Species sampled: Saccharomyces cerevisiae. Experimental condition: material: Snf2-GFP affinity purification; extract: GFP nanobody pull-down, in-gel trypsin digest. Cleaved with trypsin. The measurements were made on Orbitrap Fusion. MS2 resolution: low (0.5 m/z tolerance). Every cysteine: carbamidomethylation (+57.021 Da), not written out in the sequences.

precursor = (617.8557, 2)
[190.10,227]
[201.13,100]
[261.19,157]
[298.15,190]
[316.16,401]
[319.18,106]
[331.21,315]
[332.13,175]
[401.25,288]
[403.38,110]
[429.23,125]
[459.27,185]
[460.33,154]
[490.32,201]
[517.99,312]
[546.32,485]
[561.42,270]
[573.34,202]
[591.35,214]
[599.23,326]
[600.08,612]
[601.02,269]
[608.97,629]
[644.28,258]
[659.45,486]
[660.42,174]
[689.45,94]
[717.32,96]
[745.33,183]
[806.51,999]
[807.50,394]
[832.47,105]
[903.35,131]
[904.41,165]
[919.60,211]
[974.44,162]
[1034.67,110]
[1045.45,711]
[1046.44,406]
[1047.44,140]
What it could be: {"LSDIFLSKPSK": "99%"}
Mods: none | Monoisotopic mass: 1233.6969 Da | Share of listed intensity explained: 55% | Backbone bonds with an ion: 8 of 10 | From protein: Transcription regulatory protein SNF2 (SNF2, P22082) | Stretches of unproven order: P9-K11
Ions assigned: 201.13: b2; 298.15: b3-H2O; 316.16: b3; 331.21: y3; 401.25: a4; 429.23: b4; 459.27: y4; 517.99: y9++; 546.32: y5; 561.42: y10++; 608.97: p-H2O++; 659.45: y6; 660.42: y6 13C; 689.45: b6; 806.51: y7; 807.50: y7 13C; 904.41: b8; 919.60: y8; 1034.67: y9